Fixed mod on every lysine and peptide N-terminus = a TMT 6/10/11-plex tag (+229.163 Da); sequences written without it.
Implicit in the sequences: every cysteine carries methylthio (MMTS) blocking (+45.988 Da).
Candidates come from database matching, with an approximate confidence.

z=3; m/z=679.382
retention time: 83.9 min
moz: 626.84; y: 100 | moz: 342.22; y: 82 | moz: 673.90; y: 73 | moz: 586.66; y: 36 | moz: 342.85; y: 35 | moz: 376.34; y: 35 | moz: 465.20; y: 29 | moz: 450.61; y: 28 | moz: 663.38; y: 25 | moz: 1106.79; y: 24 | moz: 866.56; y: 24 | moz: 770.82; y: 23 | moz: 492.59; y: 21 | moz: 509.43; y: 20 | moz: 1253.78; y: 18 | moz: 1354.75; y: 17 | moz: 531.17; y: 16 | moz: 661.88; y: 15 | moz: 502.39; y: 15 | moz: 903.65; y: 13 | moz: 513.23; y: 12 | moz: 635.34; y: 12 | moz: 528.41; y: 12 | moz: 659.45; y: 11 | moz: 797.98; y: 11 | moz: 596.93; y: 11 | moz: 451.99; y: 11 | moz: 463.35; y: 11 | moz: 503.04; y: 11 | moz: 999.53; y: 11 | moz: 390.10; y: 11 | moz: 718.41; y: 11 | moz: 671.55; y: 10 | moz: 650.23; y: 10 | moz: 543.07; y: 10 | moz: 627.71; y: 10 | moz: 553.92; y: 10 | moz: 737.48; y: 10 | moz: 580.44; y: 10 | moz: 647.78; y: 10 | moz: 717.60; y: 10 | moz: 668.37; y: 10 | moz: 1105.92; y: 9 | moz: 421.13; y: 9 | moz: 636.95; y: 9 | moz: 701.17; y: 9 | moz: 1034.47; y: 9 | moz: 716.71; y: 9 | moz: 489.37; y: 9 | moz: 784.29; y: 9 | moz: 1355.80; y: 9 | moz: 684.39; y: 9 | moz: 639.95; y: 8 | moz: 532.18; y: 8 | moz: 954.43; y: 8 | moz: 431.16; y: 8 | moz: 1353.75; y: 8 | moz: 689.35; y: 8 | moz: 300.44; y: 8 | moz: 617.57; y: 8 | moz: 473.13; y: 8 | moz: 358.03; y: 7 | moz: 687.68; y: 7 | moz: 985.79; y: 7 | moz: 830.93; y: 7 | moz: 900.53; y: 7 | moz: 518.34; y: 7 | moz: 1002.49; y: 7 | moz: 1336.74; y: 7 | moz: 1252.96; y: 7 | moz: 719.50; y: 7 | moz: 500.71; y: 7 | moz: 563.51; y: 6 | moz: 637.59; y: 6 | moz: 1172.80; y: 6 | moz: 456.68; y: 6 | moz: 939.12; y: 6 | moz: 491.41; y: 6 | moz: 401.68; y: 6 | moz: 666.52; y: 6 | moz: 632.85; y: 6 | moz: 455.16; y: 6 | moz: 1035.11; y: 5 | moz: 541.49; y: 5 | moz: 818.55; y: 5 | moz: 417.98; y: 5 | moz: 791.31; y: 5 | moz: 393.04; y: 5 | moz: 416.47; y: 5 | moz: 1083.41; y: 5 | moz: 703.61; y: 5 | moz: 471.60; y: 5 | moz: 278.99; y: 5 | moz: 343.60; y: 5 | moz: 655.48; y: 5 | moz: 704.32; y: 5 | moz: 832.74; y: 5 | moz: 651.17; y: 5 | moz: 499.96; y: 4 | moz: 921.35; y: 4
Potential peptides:
* CALSSPSLAFTPPIK | 99%
Mods: only the fixed ones | Chemical formula: C87[13C]8H156N18[15N]2O24S2 | Monoisotopic mass: 2035.1252 Da | Cleavages seen: 7 of 14 | Source protein: Nucleoporin NUP35 (NUP35, Q8NFH5) | Protein's organism: Homo sapiens | Neutral mass: 2035.124 Da
Ions assigned: 376.34 y_1 +K; 489.37 y_2 +I; 586.66 y_3 +P; 393.04 y_5 2+ +TP; 563.51 b_3 +CAL; 1105.92 b_9; 1252.96 b_10 +F; 626.84 b_10 2+; 1353.75 b_11 +T; 471.60 y_2-H2O; 903.65 b_7-H2O; 737.48 b_5 or y_12 2+

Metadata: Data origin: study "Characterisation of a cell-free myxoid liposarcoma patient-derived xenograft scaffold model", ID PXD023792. Species of origin: Homo sapiens. Experimental condition: material: decellularised tumour scaffold; clinical group: myxoid liposarcoma. Digestion enzyme: trypsin. Fragmentation: CID; instrument: Orbitrap Fusion. Low-resolution MS/MS; allow 0.5 m/z on fragment masses.